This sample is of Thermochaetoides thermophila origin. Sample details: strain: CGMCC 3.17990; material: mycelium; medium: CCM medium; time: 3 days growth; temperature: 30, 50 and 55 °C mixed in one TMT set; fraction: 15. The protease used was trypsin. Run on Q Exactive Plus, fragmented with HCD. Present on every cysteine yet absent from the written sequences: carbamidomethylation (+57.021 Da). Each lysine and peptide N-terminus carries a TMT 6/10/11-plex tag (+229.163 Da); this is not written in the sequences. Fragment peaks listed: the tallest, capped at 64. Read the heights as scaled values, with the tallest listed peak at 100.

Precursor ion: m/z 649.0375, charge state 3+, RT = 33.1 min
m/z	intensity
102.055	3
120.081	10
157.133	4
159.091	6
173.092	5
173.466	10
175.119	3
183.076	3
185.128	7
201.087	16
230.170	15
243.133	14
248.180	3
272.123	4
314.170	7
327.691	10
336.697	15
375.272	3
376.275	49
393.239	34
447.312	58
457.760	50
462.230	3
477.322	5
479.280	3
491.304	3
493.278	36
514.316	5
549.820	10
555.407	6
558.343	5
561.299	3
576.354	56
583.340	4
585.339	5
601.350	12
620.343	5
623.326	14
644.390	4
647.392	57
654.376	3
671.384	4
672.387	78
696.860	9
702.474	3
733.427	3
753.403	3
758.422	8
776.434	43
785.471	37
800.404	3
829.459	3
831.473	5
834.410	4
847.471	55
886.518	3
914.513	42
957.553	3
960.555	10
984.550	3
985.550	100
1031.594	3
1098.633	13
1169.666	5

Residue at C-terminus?
Lysine, K.

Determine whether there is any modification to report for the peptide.
No modification to report.

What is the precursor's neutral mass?
1944.091 Da, i.e. (m/z − 1.00728) × 3.

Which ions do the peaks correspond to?
376.275  y1 +K
447.312  y2 +A
576.354  y3 +E
647.392  y4 +A
776.434  y5 +E
847.471  y6 +A
960.555  y7 +I
1031.594  y8 +A
514.316  b3 +GLN
601.350  b4 +S
672.387  b5 +A
785.471  b6 +L
914.513  b7 +E
985.550  b8 +A
1098.633  b9 +I
1169.666  b10 +A
558.343  y3-H2O
758.422  y5-H2O
829.459  y6-H2O
583.340  b4-H2O
654.376  b5-H2O
644.390  a5
886.518  a7
957.553  a8
157.133  AL-CO internal
173.092  EA-CO internal
183.076  EA-H2O internal
185.128  AL internal
201.087  EA internal
243.133  LE internal
272.123  AEA internal
314.170  ALE internal
102.055  imm(E)
230.170  whole tag

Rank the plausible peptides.
GLNSALEAIAEAEAK
Certainty: high, 99%

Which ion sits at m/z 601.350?
The ion observed at m/z 601.350 is b4. It represents the first 4 residues (GLNS), charge 1+.

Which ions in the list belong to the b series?
b3, b4, b5, b6, b7, b8, b9 and b10.

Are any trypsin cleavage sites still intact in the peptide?
Zero.